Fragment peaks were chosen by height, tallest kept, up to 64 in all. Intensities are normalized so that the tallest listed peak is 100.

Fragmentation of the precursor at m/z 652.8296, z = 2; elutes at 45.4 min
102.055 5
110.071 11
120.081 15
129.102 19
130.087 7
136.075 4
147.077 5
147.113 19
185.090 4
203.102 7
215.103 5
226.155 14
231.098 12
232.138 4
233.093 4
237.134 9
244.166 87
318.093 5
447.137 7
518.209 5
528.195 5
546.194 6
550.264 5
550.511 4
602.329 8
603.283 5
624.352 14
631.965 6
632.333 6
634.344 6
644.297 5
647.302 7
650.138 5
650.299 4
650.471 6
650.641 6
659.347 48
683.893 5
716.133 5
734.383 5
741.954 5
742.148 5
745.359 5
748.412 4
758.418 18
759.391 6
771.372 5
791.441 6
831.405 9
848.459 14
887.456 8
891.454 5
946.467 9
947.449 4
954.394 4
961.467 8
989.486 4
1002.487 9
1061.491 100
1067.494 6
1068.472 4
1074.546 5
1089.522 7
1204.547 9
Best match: TEISFRPN(+0.98)DPK [probable, 95%]
Chemical formula: C57H89N15O20
Calculated mass: 1303.6408 Da
Error: +2.9 ppm
Bonds covered: 6 of 10
Order not fixed by the main ion series: T1-E2, S4-R6, P7-N8
Matched peaks:
147.113 y1 +K
244.166 y2 +P
961.467 y8
231.098 b2 +TE
734.383 b6
946.467 b8 +PN(+0.98)
1061.491 b9 +D
129.102 y1-H2O
130.087 y1-NH3
226.155 y2-H2O
203.102 a2
102.055 immonium E
120.081 immonium F

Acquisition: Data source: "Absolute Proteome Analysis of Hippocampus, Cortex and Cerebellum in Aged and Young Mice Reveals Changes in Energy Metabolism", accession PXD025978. organism=Mus musculus. Experimental condition: strain: C57BL/10J; extract: SDS lysate, MED FASP LysC and trypsin digest. The peptides result from digestion with trypsin. Acquisition: HCD on Q Exactive HF.